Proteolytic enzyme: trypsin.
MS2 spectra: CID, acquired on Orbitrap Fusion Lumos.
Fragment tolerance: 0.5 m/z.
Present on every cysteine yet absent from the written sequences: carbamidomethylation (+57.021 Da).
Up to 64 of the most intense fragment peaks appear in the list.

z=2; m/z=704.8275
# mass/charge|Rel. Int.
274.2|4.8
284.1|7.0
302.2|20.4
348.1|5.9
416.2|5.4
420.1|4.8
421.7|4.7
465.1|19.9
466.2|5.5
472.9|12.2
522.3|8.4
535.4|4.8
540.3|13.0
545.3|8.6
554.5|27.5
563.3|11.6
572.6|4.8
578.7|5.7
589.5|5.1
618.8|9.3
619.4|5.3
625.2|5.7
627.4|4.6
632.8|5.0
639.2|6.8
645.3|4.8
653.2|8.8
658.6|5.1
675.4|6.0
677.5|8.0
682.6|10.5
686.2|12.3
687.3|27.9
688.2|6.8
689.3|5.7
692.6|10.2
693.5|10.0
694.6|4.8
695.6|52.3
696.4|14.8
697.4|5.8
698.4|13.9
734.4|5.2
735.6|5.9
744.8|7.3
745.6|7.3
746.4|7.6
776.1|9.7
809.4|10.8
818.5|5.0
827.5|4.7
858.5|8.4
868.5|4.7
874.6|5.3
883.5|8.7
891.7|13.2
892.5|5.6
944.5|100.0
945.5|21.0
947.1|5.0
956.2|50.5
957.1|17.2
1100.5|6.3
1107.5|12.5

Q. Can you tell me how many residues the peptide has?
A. Length: 12 residues.

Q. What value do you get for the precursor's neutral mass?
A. 1407.640 Da, obtained as 2 × (m/z − 1.00728).

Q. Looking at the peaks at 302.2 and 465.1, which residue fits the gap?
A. Difference 162.9, in line with tyrosine (Y) (residue mass 163.1).

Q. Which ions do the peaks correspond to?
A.
y4	420.1
y5 +D	535.4
y7 +AQ	734.4
y9 +PL	944.5
y9^2+	472.9
y10 +Y	1107.5
y10^2+	554.5
b2 +DW	302.2
b3 +Y	465.1
b5 +PL	675.4
b6 +A	746.4
b7 +Q	874.6
y6-H2O	645.3
b2-H2O	284.1
a2	274.2
precursor-H2O^2+	695.6
b3 M+1	466.2
y9 M+1	945.5

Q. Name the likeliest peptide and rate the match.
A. DWYPLAQDTGSR
Reliability: 0.98

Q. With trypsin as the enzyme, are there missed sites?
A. Zero missed sites.

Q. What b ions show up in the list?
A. b2, b3, b5, b6 and b7.